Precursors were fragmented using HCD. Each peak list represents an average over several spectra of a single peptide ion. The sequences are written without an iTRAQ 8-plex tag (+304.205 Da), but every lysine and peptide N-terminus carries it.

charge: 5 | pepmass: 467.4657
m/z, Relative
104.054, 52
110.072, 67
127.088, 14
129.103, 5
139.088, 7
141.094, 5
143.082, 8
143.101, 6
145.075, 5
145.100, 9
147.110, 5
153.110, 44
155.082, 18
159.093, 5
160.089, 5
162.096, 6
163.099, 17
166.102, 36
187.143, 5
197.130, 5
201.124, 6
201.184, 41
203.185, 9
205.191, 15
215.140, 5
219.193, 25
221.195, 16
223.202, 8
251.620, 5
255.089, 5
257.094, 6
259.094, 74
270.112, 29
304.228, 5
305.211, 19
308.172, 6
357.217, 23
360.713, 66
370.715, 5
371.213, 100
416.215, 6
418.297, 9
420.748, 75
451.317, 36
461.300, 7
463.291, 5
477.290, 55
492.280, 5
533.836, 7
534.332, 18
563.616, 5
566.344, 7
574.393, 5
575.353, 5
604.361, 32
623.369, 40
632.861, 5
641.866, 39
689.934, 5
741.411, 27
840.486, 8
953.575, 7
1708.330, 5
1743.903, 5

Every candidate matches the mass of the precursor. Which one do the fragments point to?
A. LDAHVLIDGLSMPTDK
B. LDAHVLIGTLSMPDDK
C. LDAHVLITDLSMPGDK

Option: C; peptide: LDAHVLITDLSMPGDK.

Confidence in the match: very high, 99%
Annotation: immonium M = 104.05 | immonium H = 110.07 | internal PG-CO = 127.09 | internal PG = 155.08 | internal IT-CO = 187.14 | internal IT-H2O = 197.13 | internal LS = 201.12 | internal IT = 215.14 | internal PGD = 270.11 | cleaved tag = 305.21 | internal AHV = 308.17 | y(4)²⁺ = 360.71 | b(4)²⁺ = 371.21 | b(1) = 418.30 | b(5)²⁺ = 420.75 | y(1) = 451.32 | b(6)²⁺ = 477.29 | b(7)²⁺ = 533.84 | y(2) = 566.34 | b(8)-H2O²⁺ = 575.35 | b(3) = 604.36 | y(3) = 623.37 | b(9)-H2O²⁺ = 632.86 | b(9)²⁺ = 641.87 | b(4) = 741.41 | b(5) = 840.49 | b(6) = 953.58